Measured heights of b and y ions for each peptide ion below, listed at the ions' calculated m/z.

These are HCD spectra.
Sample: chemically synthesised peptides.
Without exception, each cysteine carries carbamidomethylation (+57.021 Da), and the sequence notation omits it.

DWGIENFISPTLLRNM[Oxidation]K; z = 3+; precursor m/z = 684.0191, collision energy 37
147.113 (3.97) "y1"
294.148 (3.16) "y2"
302.114 (84.52) "b2"
339.192 (0.86) "y5++"
359.135 (100.00) "b3"
395.734 (2.07) "y6++"
408.191 (4.97) "y3"
446.258 (4.20) "y7++"
472.219 (4.51) "b4"
494.784 (33.59) "y8++"
538.300 (30.74) "y9++"
564.292 (12.92) "y4"
594.842 (7.78) "y10++"
601.262 (2.96) "b5"
677.376 (16.33) "y5"
715.305 (1.31) "b6"
725.398 (3.14) "y12++"
789.919 (2.99) "y13++"
790.460 (11.54) "y6"
862.373 (0.98) "b7"
874.972 (1.17) "y15++"
891.508 (10.26) "y7"
988.561 (65.43) "y8"
1075.593 (73.68) "y9"
1188.677 (21.03) "y10"
1335.745 (4.57) "y11"
1449.788 (0.89) "y12"

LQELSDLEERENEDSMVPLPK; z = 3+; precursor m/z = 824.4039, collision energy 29
147.113 (10.66) "y1"
242.150 (76.56) "b2"
244.166 (100.00) "y2"
371.193 (42.92) "b3"
454.302 (74.95) "y4"
553.371 (5.35) "y5"
707.853 (5.37) "y12++"
771.443 (11.21) "y7"
772.375 (9.84) "y13++"
836.896 (7.78) "y14++"
886.470 (4.22) "y8"
893.438 (23.16) "y15++"
894.400 (8.00) "b15++"
950.951 (19.85) "y16++"
994.467 (56.79) "y17++"
1051.010 (41.43) "y18++"
1115.531 (85.45) "y19++"
1129.556 (5.29) "y10"
1179.560 (4.77) "y20++"

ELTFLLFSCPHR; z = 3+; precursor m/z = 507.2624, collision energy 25
175.119 (9.14) "y1"
205.119 (2.35) "y3++"
243.134 (15.11) "b2"
285.134 (7.59) "y4++"
312.178 (2.18) "y2"
328.650 (17.10) "y5++"
344.182 (3.05) "b3"
402.185 (85.74) "y6++"
409.231 (39.77) "y3"
458.727 (100.00) "y7++"
491.250 (1.60) "b4"
515.269 (91.06) "y8++"
569.261 (15.82) "y4"
588.803 (41.06) "y9++"
604.334 (3.12) "b5"
639.327 (45.26) "y10++"
656.293 (57.42) "y5"
695.869 (1.63) "y11++"
717.418 (2.17) "b6"
803.362 (51.51) "y6"
916.446 (21.89) "y7"
1029.530 (7.20) "y8"

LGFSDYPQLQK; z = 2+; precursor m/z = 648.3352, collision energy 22
147.113 (36.35) "y1"
171.113 (33.06) "b2"
275.171 (15.47) "y2"
318.181 (30.18) "b3"
388.255 (15.45) "y3"
405.213 (16.97) "b4"
520.240 (29.88) "b5"
563.282 (77.98) "y9++"
591.793 (23.56) "y10++"
613.367 (100.00) "y5"
683.304 (25.63) "b6"
776.430 (48.78) "y6"
891.457 (45.12) "y7"
978.489 (68.41) "y8"
1149.557 (11.17) "b10"
1182.579 (18.19) "y10"

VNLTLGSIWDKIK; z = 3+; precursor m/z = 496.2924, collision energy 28
147.113 (10.04) "y1"
194.650 (1.29) "y3++"
214.119 (50.20) "b2"
260.197 (3.66) "y2"
327.203 (5.59) "b3"
345.203 (6.27) "y5++"
388.292 (9.72) "y3"
401.745 (3.69) "y6++"
428.250 (2.47) "b4"
445.261 (4.48) "y7++"
473.771 (24.69) "y8++"
503.319 (10.55) "y4"
530.313 (56.25) "y9++"
541.334 (1.55) "b5"
580.837 (66.94) "y10++"
598.356 (1.11) "b6"
637.379 (100.00) "y11++"
685.388 (10.28) "b7"
689.398 (35.57) "y5"
694.401 (96.63) "y12++"
802.482 (7.18) "y6"
889.514 (8.08) "y7"
946.536 (33.50) "y8"
1059.620 (15.23) "y9"
1160.667 (10.39) "y10"

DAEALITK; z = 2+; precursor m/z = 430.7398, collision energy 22
147.113 (12.01) "y1"
187.071 (67.09) "b2"
248.160 (22.86) "y2"
316.114 (18.82) "b3"
337.708 (3.74) "y6++"
361.245 (12.42) "y3"
373.226 (6.83) "y7++"
387.151 (8.17) "b4"
474.329 (14.64) "y4"
500.235 (5.47) "b5"
545.366 (59.18) "y5"
613.319 (2.25) "b6"
674.408 (100.00) "y6"
745.445 (3.17) "y7"

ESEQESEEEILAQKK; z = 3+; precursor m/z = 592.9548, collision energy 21
217.082 (4.54) "b2"
237.655 (1.63) "y4++"
275.208 (0.42) "y2"
294.197 (1.41) "y5++"
346.124 (0.76) "b3"
350.739 (0.60) "y6++"
415.261 (1.56) "y7++"
474.183 (0.53) "b4"
474.303 (1.66) "y4"
479.782 (3.91) "y8++"
544.303 (9.11) "y9++"
587.819 (96.29) "y10++"
603.226 (0.51) "b5"
652.341 (100.00) "y11++"
716.370 (53.66) "y12++"
780.891 (25.98) "y13++"
824.407 (7.76) "y14++"
1077.385 (0.44) "b9"

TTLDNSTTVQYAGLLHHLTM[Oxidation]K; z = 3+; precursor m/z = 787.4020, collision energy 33
147.113 (57.52) "y1"
203.103 (100.00) "b2"
294.148 (24.91) "y2"
323.173 (13.49) "y5++"
395.196 (14.44) "y3"
431.214 (16.21) "b4"
508.280 (24.21) "y4"
645.339 (42.90) "y5"
650.348 (26.76) "y11++"
714.377 (24.76) "y12++"
763.911 (21.92) "y13++"
782.398 (45.19) "y6"
895.482 (14.99) "y7"
908.475 (31.40) "y16++"
965.496 (29.71) "y17++"
1023.010 (48.39) "y18++"
1065.587 (40.67) "y9"
1079.552 (31.59) "y19++"
1136.625 (42.14) "y10"
1299.688 (38.40) "y11"
1427.746 (24.28) "y12"